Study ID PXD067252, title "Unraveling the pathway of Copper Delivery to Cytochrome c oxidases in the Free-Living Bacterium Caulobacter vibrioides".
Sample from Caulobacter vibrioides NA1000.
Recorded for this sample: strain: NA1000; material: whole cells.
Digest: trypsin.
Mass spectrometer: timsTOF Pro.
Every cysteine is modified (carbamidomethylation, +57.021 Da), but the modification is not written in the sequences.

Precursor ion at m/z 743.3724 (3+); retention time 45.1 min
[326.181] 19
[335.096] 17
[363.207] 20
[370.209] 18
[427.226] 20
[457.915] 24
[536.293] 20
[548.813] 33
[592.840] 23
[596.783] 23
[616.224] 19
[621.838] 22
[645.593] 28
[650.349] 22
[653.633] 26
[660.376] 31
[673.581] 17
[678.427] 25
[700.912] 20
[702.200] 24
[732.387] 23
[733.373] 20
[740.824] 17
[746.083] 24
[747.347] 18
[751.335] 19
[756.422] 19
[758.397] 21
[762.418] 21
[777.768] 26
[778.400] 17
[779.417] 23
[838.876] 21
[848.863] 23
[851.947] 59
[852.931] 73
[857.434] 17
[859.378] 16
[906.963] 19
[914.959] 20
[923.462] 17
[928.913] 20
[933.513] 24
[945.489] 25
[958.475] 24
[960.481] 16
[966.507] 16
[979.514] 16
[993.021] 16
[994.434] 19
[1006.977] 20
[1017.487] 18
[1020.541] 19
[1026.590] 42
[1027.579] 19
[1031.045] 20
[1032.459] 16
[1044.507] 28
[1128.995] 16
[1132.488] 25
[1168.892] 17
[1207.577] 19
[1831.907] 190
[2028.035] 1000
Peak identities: y10^2+ (548.813), y14^2+ (778.400), y16 (1831.907), y18 (2028.035), b8 (859.378), b10 (1132.488), y6-H2O (660.376)
Proposed peptide: AEPVEFGEWSAPLHISFGVR, high, 90%
Calculated monoisotopic mass: 2227.1062 Da
Source protein: diguanylate cyclase (dgcA, A0A0H3CCZ8)
Position in protein: 191-210
Measured neutral mass: 2227.095 Da
Stretches of unproven order: A1-E2, P3-V4, E5-F6, G7-E8, W9-S10, A11-R20